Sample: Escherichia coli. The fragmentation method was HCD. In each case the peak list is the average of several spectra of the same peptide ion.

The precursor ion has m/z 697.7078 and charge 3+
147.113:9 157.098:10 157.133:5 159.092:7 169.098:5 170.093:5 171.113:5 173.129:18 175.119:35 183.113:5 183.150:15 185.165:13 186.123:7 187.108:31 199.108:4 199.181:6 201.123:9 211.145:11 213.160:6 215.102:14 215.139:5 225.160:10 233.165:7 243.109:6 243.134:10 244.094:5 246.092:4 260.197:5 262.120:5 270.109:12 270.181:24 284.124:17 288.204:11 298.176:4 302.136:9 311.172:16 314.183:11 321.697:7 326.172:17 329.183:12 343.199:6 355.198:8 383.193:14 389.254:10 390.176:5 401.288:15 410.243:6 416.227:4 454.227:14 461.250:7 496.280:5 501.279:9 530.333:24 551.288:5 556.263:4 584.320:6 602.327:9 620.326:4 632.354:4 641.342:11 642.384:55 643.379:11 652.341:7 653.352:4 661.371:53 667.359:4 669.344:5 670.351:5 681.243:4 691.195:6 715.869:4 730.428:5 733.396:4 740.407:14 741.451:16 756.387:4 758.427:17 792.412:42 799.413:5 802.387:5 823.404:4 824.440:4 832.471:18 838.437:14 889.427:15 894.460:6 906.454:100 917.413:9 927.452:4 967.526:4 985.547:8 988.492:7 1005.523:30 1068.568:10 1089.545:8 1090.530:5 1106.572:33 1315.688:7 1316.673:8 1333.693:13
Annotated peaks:
175.12 → y1 +R
288.20 → y2 +I
401.29 → y3 +L
530.33 → y4 +E
661.37 → y5 +M
792.41 → y6 +M
906.45 → y7 +N
1005.52 → y8 +V
1106.57 → y9 +T
1333.69 → y11 +GK[Acetyl]
667.36 → y11++
157.10 → b2 +VG
270.18 → b3 +L
602.33 → b7
758.43 → b9 +GV
985.55 → b11 +GK[Acetyl]
889.43 → y7-NH3
988.49 → y8-NH3
1089.55 → y9-NH3
1315.69 → y11-H2O
1316.67 → y11-NH3
584.32 → b7-H2O
641.34 → b8-H2O
740.41 → b9-H2O
730.43 → a9
171.11 → internal-GL
173.13 → internal-TV-CO
183.11 → internal-TV-H2O
201.12 → internal-TV
215.14 → internal-EL-CO
243.11 → internal-GGAG
243.13 → internal-EL
246.09 → internal-NM
262.12 → internal-FGG
311.17 → internal-GK[Acetyl]T-H2O
329.18 → internal-GK[Acetyl]T
1090.53 → y9-NH3 13C
Top candidate: VGLFGGAGVGK[Acetyl]TVNMMELIR
Reliability: 99%
Bond coverage: 13 of 19 | Source protein: ATP synthase subunit beta (atpD, P0ABB4) | Residues: 146-165 | Taxon: Escherichia coli